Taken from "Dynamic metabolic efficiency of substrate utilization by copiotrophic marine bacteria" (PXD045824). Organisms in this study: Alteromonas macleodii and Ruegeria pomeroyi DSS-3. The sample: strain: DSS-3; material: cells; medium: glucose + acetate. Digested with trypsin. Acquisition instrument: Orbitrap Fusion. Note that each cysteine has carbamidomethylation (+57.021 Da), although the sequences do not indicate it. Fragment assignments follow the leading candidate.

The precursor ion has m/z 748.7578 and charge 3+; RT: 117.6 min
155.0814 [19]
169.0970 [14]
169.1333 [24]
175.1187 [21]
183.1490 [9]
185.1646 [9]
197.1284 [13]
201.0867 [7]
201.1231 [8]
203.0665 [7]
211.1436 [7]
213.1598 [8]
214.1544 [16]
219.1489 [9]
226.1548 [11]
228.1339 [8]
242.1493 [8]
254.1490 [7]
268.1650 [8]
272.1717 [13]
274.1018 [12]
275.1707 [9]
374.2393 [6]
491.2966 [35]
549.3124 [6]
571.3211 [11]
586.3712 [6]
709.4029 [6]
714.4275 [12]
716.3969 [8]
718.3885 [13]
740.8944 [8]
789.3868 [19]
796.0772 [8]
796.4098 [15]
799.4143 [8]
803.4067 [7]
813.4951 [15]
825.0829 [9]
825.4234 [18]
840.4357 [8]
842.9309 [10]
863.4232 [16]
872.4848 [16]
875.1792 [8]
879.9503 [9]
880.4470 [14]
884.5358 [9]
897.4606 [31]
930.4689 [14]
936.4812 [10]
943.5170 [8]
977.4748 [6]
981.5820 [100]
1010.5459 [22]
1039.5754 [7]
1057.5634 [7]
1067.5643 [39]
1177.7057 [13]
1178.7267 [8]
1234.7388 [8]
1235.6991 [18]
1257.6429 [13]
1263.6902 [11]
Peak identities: 155.0814 [GP internal]; 169.0970 [PA internal]; 169.1333 [PV-CO internal]; 175.1187 [y1]; 197.1284 [PV internal]; 228.1339 [b3]; 254.1490 [GPV internal]; 268.1650 [IGP internal]; 491.2966 [y9^2+]; 586.3712 [y5]; 709.4029 [b7]; 714.4275 [y6]; 716.3969 [b15^2+]; 813.4951 [y7]; 840.4357 [b8]; 880.4470 [b9-NH3]; 884.5358 [y8]; 897.4606 [b9]; 943.5170 [b19^2+]; 981.5820 [y9]; 1010.5459 [b10]; 1039.5754 [a11]; 1067.5643 [b11]; 1177.7057 [y11]; 1234.7388 [y12]; 1235.6991 [a13]; 1263.6902 [b13]
Proposed peptide: AGVRPEVMGIGPVPAVQNLLAR
Posterior probability: 99%
Modified residues: none
Formula: C99H170N30O27S
Bonds covered: 13 of 21
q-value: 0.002
Source protein: Beta-ketothiolase (bktB, Q5LWU3)
Protein positions: 280-301
Species: Ruegeria pomeroyi